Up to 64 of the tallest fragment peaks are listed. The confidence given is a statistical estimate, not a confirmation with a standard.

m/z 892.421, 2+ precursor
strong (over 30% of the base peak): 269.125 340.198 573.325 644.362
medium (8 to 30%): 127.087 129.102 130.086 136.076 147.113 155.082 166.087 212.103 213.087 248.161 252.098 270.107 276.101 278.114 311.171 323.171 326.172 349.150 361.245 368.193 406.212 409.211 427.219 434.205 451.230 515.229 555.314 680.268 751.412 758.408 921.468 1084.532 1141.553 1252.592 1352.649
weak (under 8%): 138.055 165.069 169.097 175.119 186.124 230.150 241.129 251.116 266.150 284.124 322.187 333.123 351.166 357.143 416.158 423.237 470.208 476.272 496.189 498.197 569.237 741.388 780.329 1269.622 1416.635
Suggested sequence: GPNVM(+15.99)QGYYNAPDLTK
Assignment confidence: very high, 99%
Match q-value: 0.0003; From protein: AMP-binding enzyme family protein (TDE_2186, Q73KN1); Organism: Treponema denticola; Neutral mass: 1782.827 Da; Order not shown by the fragments: G1-P2
Ions assigned:
127.087,a2
129.102,y1-H2O
130.086,y1-NH3
136.076,immonium Y
147.113,y1
155.082,b2
169.097,internal-AP
212.103,internal-PN
213.087,internal-PD
230.150,y2-H2O
241.129,a3
248.161,y2
251.116,b3-H2O
252.098,b3-NH3
269.125,b3
276.101,internal-M(+15.99)Q
278.114,internal-YN
284.124,internal-APD
311.171,internal-PNV
326.172,internal-PDL
333.123,internal-M(+15.99)QG
340.198,a4
349.150,internal-QGY
351.166,b4-NH3
361.245,y3
368.193,b4
427.219,internal-PDLT
451.230,b5-CH4SO
476.272,y4
496.189,internal-M(+15.99)QGY
498.197,b5-NH3
515.229,b5
555.314,y5-H2O
573.325,y5
644.362,y6
758.408,y7
921.468,y8
1084.532,y9
1141.553,y10
1252.592,y11-NH3
1269.622,y11
1352.649,y12-CH4SO

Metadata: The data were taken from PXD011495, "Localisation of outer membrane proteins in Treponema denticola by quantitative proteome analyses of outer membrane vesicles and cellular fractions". Taxonomy: Treponema denticola ATCC 35405. Sample details: strain: ATCC 35405. Protein digestion was performed with trypsin. Instrument used: Q Exactive. Fragmentation used: HCD.